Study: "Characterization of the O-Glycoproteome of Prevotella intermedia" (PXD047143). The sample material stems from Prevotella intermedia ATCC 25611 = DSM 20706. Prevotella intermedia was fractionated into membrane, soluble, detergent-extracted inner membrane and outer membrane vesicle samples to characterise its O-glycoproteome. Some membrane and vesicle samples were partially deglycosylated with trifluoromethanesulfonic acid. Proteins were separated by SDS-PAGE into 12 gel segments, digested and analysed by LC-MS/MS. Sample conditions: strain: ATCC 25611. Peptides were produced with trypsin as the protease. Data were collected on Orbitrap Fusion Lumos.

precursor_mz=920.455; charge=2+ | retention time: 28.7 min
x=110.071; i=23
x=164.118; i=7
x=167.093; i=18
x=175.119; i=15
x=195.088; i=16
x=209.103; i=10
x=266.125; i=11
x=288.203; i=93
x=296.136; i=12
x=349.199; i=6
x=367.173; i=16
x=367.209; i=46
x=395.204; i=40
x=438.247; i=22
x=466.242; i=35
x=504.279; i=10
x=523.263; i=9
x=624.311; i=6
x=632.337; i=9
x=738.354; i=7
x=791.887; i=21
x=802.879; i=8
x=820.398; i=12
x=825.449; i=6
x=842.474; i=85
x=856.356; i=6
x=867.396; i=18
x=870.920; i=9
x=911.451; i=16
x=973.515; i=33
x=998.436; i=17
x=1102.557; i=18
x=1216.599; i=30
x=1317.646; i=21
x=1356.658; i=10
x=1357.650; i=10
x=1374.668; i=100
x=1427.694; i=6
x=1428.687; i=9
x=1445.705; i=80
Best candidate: VTGHAGTNEMPLQTDLR
Estimated confidence: very high, 99%
Modified residues: none
Elemental formula: C76H126N24O27S
Monoisotopic mass: 1838.8945 Da
Matched intensity: 97%
Neutral mass: 1838.895 Da
Labelled peaks:
mz,ion
175.119,y1
288.203,y2
504.279,y4
632.337,y5
842.474,y7
973.515,y8
1102.557,y9
1216.599,y10
1317.646,y11
1374.668,y12
1445.705,y13
791.887,y14++
820.398,y15++
870.920,y16++
395.204,b4
466.242,b5
523.263,b6
624.311,b7
738.354,b8
867.396,b9
998.436,b10
825.449,y7-NH3
1356.658,y12-H2O
1357.650,y12-NH3
1427.694,y13-H2O
1428.687,y13-NH3
367.209,a4
438.247,a5
911.451,precursor-H2O++
167.093,int. GH-CO
195.088,int. GH
209.103,int. HA
266.125,int. GHA
296.136,int. TGH
367.173,int. TGHA
110.071,immonium H